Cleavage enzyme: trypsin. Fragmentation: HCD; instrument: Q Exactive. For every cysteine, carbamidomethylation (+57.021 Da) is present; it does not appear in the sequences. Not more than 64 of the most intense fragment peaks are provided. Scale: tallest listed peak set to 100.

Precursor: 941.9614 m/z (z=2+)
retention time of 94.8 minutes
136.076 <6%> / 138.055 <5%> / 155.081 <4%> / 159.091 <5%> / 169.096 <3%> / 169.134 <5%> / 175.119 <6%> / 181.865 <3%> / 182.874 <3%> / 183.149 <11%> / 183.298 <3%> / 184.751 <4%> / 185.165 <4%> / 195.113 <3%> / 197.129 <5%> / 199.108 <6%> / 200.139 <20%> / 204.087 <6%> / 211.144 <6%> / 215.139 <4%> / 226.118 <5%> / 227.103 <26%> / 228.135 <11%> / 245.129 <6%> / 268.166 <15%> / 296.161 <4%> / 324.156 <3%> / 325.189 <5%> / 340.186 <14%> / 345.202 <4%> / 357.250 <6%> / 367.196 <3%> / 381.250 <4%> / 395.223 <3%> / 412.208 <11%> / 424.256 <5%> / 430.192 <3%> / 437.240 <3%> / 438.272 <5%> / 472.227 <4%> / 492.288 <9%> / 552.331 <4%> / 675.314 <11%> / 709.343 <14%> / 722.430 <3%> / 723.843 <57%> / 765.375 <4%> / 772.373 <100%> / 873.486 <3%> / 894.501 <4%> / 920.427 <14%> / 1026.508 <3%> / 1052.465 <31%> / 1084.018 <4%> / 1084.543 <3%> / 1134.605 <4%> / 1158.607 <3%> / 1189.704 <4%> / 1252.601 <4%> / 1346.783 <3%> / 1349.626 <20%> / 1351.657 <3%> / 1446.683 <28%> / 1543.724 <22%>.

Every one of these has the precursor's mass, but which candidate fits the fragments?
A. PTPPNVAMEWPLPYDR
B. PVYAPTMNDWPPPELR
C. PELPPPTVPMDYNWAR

C; PELPPPTVPMDYNWAR. Matched b and y ions per candidate: 3 for A, 3 for B and 12 for C.

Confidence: near certain
Assigned peaks: 136.076 imm(Y); 159.091 imm(W); 169.134 internal-VP-CO; 175.119 y1; 183.149 internal-LP-CO; 195.113 internal-PP; 197.129 internal-VP; 199.108 a2; 211.144 internal-LP; 227.103 b2; 296.161 internal-PPT; 340.186 b3; 437.240 b4; 675.314 y11++; 709.343 y5; 723.843 y12++; 772.373 y13++; 1052.465 y8; 1349.626 y11; 1446.683 y12; 1543.724 y13